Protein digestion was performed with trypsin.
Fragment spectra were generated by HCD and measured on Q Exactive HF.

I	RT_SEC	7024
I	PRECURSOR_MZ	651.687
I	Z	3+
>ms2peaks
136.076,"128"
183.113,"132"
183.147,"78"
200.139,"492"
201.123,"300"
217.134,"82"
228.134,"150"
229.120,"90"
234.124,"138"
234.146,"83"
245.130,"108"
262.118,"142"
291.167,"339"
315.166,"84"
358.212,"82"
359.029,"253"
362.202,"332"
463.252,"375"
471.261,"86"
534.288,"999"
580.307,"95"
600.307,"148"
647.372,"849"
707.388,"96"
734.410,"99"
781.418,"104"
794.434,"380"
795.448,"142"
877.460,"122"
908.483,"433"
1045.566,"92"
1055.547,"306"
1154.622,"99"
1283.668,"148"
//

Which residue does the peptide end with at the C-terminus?
Lysine (K)

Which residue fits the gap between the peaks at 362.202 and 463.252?
Taking the difference yields 101.050, in agreement with threonine (T), residue mass 101.048.

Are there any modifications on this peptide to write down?
No.

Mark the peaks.
183.113 b2-NH3 | 200.139 b2 | 201.123 internal DL-CO | 228.134 internal LN | 229.120 internal DL | 234.124 internal FN-CO | 234.146 y2 | 262.118 internal FN | 291.167 y3 | 315.166 b3 | 362.202 y4 | 463.252 y5 | 534.288 y6 | 580.307 b10++ | 647.372 y7 | 781.418 b7-H2O | 794.434 y8 | 877.460 y16++ | 908.483 y9 | 1045.566 b9 | 1055.547 y10 | 1154.622 y11 | 1283.668 y12

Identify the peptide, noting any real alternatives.
AKDLNKEVFNFLATAGSK
Estimated confidence: 0.99
Lower-ranked matches: none in contention

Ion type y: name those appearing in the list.
y2, y3, y4, y5, y6, y7, y8, y9, y10, y11, y12 and y16.

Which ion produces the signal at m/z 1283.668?
Identity of m/z 1283.668: y12 - the last 12 residues (EVFNFLATAGSK), charge 1+.

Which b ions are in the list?
b2, b3, b9 and b10.

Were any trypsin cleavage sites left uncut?
Yes; the enzyme missed 2, after K2 and K6.